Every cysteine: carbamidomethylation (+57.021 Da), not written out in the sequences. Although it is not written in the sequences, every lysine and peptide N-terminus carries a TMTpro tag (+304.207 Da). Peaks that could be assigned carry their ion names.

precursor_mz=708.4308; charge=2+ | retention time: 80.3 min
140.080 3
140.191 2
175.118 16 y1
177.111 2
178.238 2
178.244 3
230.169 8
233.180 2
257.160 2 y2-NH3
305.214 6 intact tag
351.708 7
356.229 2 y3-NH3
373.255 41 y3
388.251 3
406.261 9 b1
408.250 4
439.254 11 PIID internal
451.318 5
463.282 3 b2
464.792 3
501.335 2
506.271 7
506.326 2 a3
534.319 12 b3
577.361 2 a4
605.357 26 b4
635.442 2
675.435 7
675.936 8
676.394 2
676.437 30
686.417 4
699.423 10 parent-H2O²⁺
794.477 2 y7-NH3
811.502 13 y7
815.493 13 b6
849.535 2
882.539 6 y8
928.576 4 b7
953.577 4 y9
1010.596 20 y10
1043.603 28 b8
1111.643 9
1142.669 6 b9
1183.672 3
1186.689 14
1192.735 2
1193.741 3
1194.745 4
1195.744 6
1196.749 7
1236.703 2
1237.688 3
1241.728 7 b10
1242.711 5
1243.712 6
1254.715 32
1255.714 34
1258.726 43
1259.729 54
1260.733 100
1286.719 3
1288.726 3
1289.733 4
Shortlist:
* TGAAPIIDVVR [99%]
Modified residues: only the fixed ones; Calculated monoisotopic mass: 1414.8469 Da; Precursor error: +0.1 ppm; Bond coverage: 9 of 10; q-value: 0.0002; From protein: Large ribosomal subunit protein uL15 (RPL27A, P46776); Species: Homo sapiens; Measured neutral mass: 1414.847 Da; Order not fixed by the main ion series: P5-I6

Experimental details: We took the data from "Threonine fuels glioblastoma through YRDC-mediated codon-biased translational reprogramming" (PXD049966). The sample was prepared from Homo sapiens. Sample conditions: strain: GSC456; material: glioblastoma stem cells; health: glioblastoma; fraction: 04. Cleaved with trypsin. For these measurements the instrument was Orbitrap Fusion Lumos and fragmentation was done by HCD.